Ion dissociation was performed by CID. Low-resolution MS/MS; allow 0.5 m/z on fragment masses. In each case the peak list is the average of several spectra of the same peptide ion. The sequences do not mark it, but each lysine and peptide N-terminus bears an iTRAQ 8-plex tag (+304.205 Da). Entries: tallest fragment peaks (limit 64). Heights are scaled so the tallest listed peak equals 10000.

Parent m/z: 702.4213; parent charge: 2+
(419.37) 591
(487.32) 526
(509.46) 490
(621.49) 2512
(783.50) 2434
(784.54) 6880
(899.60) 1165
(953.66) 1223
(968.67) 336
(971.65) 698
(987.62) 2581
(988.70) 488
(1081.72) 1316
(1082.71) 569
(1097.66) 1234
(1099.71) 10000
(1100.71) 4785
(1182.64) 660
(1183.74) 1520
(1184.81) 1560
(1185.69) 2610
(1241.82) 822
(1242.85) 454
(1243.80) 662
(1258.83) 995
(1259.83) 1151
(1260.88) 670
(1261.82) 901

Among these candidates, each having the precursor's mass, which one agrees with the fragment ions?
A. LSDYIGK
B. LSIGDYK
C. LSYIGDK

Option A.

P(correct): 0.98
Fragment annotation: 487.32 -> b_2-H2O, 621.49 -> y_3, 783.50 -> b_4, 784.54 -> y_4, 899.60 -> y_5, 953.66 -> b_6, 968.67 -> y_6-H2O